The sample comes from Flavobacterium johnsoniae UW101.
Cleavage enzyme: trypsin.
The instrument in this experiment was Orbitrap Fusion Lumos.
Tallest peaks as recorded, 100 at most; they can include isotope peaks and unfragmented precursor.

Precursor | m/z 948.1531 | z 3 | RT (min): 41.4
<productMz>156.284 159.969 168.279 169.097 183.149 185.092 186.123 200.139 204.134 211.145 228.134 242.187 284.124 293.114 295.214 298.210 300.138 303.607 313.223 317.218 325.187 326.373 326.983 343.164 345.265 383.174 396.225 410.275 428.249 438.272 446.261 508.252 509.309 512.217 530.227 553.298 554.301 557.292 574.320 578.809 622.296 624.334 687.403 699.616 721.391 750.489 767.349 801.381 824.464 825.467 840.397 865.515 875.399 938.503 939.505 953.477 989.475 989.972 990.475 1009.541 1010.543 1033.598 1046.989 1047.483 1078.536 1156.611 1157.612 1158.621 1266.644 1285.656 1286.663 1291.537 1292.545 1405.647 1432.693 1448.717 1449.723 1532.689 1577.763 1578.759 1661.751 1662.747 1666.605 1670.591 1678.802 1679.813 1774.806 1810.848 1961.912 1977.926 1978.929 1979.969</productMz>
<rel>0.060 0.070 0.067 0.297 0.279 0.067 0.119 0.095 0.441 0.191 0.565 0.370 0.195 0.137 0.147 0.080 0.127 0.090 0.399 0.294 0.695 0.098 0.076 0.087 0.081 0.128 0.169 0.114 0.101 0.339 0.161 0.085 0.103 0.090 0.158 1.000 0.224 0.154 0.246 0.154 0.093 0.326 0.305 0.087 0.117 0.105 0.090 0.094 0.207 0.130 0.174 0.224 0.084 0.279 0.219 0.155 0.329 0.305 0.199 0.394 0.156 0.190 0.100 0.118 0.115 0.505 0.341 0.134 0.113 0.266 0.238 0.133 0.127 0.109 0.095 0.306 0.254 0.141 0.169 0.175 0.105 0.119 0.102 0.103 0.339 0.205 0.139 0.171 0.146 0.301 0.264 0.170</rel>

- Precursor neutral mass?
  2841.437 Da, from (m/z − 1.00728) × 3.

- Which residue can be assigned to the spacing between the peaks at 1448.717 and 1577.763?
  The separation is 129.046, consistent with glutamate (E) at residue mass 129.043.

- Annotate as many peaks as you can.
  y(2) +GK at 204.134; y(3) +L at 317.218; y(4) +E at 446.261; y(5) +Q at 574.320; y(6) +I at 687.403; y(7) +H at 824.464; y(8) +N at 938.503; y(9) +A at 1009.541; y(10) +F at 1156.611; y(10)^2 at 578.809; y(11) +E at 1285.656; y(12) +Y at 1448.717; y(13) +E at 1577.763; y(14) +T at 1678.802; y(17) +PAM at 1977.926; y(17)^2 at 989.475; y(18)^2 +D at 1046.989; b(2) +LK at 242.187; b(3) +A at 313.223; b(4) +P at 410.275; b(7) +LNL at 750.489; b(8) +D at 865.515; b(10) +PA at 1033.598; b(19)^2 at 1078.536; y(2)-18 at 186.123; y(4)-18 at 428.249; y(5)-17 at 557.292; b(3)-18 at 295.214; AP internal at 169.097; PL-28 internal at 183.149; KA internal at 200.139; PL internal at 211.145; LN internal at 228.134; DPA internal at 284.124; EY internal at 293.114; PAM internal at 300.138; PLN internal at 325.187; NLD internal at 343.164; APLN internal at 396.225; PLNL internal at 438.272; HIQE internal at 508.252; PAMTE internal at 530.227; PLNLD internal at 553.298; PLNLD internal isotope at 554.301; y(7) isotope at 825.467; y(8) isotope at 939.505; y(17)^2 isotope at 989.972; y(17)^2 2nd isotope at 990.475; y(9) isotope at 1010.543; y(18)^2 isotope at 1047.483; y(10) isotope at 1157.612; y(10) 2nd isotope at 1158.621; y(11) isotope at 1286.663; y(12) isotope at 1449.723; y(13) isotope at 1578.759; y(14) isotope at 1679.813; y(17) isotope at 1978.929

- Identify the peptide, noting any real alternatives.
  LKAPLNLDPAMTEYEFANHIQELGK (99%)

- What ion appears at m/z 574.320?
  m/z 574.320 is y(5): the last 5 residues (QELGK), charge 1+.